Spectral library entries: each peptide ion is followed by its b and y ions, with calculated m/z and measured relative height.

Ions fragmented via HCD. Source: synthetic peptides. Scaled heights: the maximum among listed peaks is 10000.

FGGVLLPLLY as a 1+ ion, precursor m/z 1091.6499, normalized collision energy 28
- 505.302 10000 y4
- 474.271 5107 b5
- 587.355 3718 b6
- 797.492 3049 b8
- 910.576 2059 b9
- 684.408 1971 b7
- 295.165 1958 y2
- 618.386 1608 y5
- 361.187 1553 b4
- 262.119 428 b3
- 408.249 210 y3
- 182.081 114 y1

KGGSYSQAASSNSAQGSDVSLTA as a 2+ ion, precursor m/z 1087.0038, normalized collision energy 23
- 891.898 10000 b19^2
- 842.364 9922 b18^2
- 850.405 9243 b9
- 1042.480 8540 b22^2
- 1424.640 7393 b15
- 935.414 6675 b20^2
- 1296.582 5835 b14
- 779.368 5801 b8
- 937.437 4641 b10
- 1782.789 4143 b19
- 191.103 4087 y2
- 991.956 4075 b21^2
- 708.331 3662 b7
- 1024.469 3145 b11
- 1138.512 2837 b12
- 1225.544 2688 b13
- 877.426 2405 y9
- 493.241 2181 b5
- 1683.720 1868 b18
- 749.368 1747 y8
- 580.273 1570 b6
- 1236.570 1500 y13
- 391.219 1365 y4
- 1568.694 1359 b17
- 1323.602 1329 y14
- 712.824 1316 b15^2
- 490.287 1207 y5
- 1481.661 1177 b16
- 1394.639 1149 y15
- 304.187 1117 y3
- 1149.538 1071 y12
- 1035.495 1021 y11
- 1869.821 999 b20
- 948.463 984 y10
- 784.850 919 b17^2
- 741.334 911 b16^2
- 330.177 848 b4
- 1593.735 477 y17
- 1465.677 461 y16

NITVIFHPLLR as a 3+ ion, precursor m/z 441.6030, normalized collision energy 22
- 548.337 10000 y9^2
- 448.279 3064 y7^2
- 498.340 2042 y4
- 228.134 1677 b2
- 497.813 1556 y8^2
- 782.467 1094 y6
- 635.399 997 y5
- 391.737 984 y6^2
- 895.551 577 y7
- 318.203 573 y5^2
- 604.879 341 y10^2
- 288.203 250 y2
- 175.119 243 y1
- 249.674 155 y4^2

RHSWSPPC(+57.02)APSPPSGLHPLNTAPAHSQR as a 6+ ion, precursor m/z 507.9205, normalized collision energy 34
- 695.358 10000 y6
- 654.311 7217 b5
- 264.138 4988 y4^2
- 348.183 4314 y6^2
- 376.185 3413 b6^2
- 593.980 3069 y17^3
- 504.727 2642 b8^2
- 390.210 2170 y3
- 327.659 2131 b5^2
- 561.629 2059 y16^3
- 527.268 2043 y4
- 841.940 1881 y16^2
- 596.315 1777 y11^2
- 491.247 1770 y9^2
- 540.246 1674 b9^2
- 981.486 1637 y9
- 1191.623 1605 y11
- 175.119 1565 y1
- 598.306 1541 y5
- 567.279 1460 b4
- 424.712 1232 b7^2
- 766.395 1136 y7
- 294.167 1132 b2
- 397.879 1031 y11^3
- 381.199 862 b3
- 867.443 743 y8
- 890.466 740 y17^2
- 982.508 688 y19^2
- 529.278 643 y15^3
- 664.845 617 y12^2
- 383.701 614 y7^2
- 793.413 524 y15^2
- 284.143 497 b4^2
- 434.225 464 y8^2
- 588.772 360 b10^2
- 1079.484 359 b9
- 303.178 356 y2
- 481.260 350 y13^3
- 299.656 275 y5^2
- 1008.447 229 b8
- 547.789 226 y10^2
- 500.267 226 y14^3
- 336.820 201 b8^3
- 283.477 195 b7^3
- 751.363 187 b6
- 732.364 184 y21^3
- 1094.570 182 y10
- 572.275 182 b16^3
- 1174.571 174 b22^2
- 443.565 173 y12^3
- 147.587 169 b2^2
- 251.126 164 b6^3

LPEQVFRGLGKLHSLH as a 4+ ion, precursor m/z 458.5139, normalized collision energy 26
- 573.321 10000 y15^3
- 540.970 1824 y14^3
- 156.077 999 y1
- 746.431 806 y13^2
- 497.956 728 y13^3
- 810.952 448 y14^2
- 567.314 447 b5
- 781.944 437 b14^2
- 682.401 418 y12^2
- 455.270 347 y12^3
- 632.867 261 y11^2
- 521.632 258 b14^3
- 493.252 254 y4
- 356.193 216 y3
- 613.356 202 b11^2
- 247.130 201 y4^2
- 211.144 199 b2
- 303.672 179 y5^2
- 492.621 175 b13^3
- 422.247 174 y11^3
- 606.336 125 y5
- 791.452 108 y7
- 738.428 94 b13^2
- 269.161 93 y2
- 559.326 90 b15^3
- 559.333 90 y10^2
- 481.283 69 y9^2
- 409.240 56 b11^3
- 396.230 56 y7^2
- 340.187 51 b3
- 464.256 47 b8^2
- 734.431 38 y6
- 373.224 37 y10^3
- 669.898 35 b12^2
- 367.719 34 y6^2
- 927.505 28 b8